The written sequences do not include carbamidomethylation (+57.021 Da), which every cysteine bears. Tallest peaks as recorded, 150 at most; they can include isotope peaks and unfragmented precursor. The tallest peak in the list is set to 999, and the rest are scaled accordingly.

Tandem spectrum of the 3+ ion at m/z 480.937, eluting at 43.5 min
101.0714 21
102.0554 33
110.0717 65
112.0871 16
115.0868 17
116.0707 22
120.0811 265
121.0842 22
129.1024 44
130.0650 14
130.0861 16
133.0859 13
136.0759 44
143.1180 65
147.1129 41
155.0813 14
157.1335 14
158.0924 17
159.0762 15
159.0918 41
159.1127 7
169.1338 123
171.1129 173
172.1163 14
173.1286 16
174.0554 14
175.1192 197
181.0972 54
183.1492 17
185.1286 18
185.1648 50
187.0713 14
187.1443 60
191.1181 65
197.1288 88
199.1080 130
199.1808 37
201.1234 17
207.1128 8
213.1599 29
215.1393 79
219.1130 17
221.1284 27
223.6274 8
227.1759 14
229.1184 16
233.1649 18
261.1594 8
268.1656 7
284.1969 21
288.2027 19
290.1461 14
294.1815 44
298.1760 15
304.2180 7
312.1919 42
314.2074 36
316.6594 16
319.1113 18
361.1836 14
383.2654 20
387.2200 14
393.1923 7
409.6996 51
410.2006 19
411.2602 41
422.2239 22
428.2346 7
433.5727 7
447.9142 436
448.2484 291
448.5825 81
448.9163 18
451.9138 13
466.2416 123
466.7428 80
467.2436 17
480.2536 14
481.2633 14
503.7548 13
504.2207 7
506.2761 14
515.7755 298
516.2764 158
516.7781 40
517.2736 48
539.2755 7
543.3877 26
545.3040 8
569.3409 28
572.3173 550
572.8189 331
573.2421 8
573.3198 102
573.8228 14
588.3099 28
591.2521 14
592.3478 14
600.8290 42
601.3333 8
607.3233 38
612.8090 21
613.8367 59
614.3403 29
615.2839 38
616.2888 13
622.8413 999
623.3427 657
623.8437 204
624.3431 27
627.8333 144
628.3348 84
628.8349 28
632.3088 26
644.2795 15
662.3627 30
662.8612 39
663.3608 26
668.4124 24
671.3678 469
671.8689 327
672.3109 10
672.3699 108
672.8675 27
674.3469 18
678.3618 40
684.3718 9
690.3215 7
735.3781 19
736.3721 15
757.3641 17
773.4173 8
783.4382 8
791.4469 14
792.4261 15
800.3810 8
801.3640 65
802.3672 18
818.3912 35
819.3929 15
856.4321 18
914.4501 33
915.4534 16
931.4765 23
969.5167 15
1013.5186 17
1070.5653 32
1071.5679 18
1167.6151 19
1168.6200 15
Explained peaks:
102.0554  Imm-E
112.0871  Imm-R-NH3
158.0924  y(1)-NH3
159.0762  int GE-CO
159.0918  Imm-W
169.1338  a(2)
171.1129  int PT-CO
172.1163  int PT-CO iso1
175.1192  y(1)
181.0972  int PT-H2O
185.1648  int LV-CO
187.0713  int GE
187.1443  int TL-CO
197.1288  b(2)
199.1080  int PT
213.1599  int LV
215.1393  int TL
223.6274  y(3)++
290.1461  y(2)
294.1815  int PTL-H2O
298.1760  b(3)
312.1919  int PTL
314.2074  int TLV
316.6594  y(5)++
383.2654  a(4)
409.6996  y(6)++
410.2006  y(6)++ iso1
411.2602  b(4)
428.2346  y(3)-H2O
447.9142  y(11)+++
448.2484  y(11)+++ iso1
448.5825  y(11)+++ iso2
448.9163  y(11)+++ iso3
466.2416  y(7)++
466.7428  y(7)++ iso1
467.2436  y(7)++ iso2
515.7755  y(8)++
516.2764  y(8)++ iso1
516.7781  y(8)++ iso2
572.3173  y(9)++
572.8189  y(9)++ iso1
573.3198  y(9)++ iso2
573.8228  y(9)++ iso3
613.8367  y(10)-H2O++
614.3403  y(10)-H2O++ iso1
615.2839  y(5)-NH3
616.2888  y(5)-NH3 iso1
622.8413  y(10)++
623.3427  y(10)++ iso1
623.8437  y(10)++ iso2
624.3431  y(10)++ iso3
632.3088  y(5)
662.3627  y(11)-H2O++
662.8612  y(11)-NH3++
663.3608  y(11)-NH3++ iso1
671.3678  y(11)++
671.8689  y(11)++ iso1
672.3699  y(11)++ iso2
672.8675  y(11)++ iso3
800.3810  y(6)-H2O
801.3640  y(6)-NH3
802.3672  y(6)-NH3 iso1
818.3912  y(6)
819.3929  y(6) iso1
914.4501  y(7)-NH3
915.4534  y(7)-NH3 iso1
931.4765  y(7)
1013.5186  y(8)-NH3
Peptide: VPTLVIWGERDR
Assignment confidence: 0.99
Modifications: none
Source protein: Alpha/beta hydrolase (H16_A1537, Q0KBF2)
Residues: 257-268
Organism: Cupriavidus necator
Precursor neutral mass: 1439.789 Da

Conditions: In terms of species, the sample is from Cupriavidus necator H16. Sample details: strain: H16 (DSM 428); genome: GCA_000009285.2; material: whole cells; setting: chemostat steady state; medium: minimal medium, ammonium limitation (fructose carbon source); dilution rate: 0.25 per hour. Protein digestion was performed with trypsin. Run on Q Exactive HF, fragmented with HCD.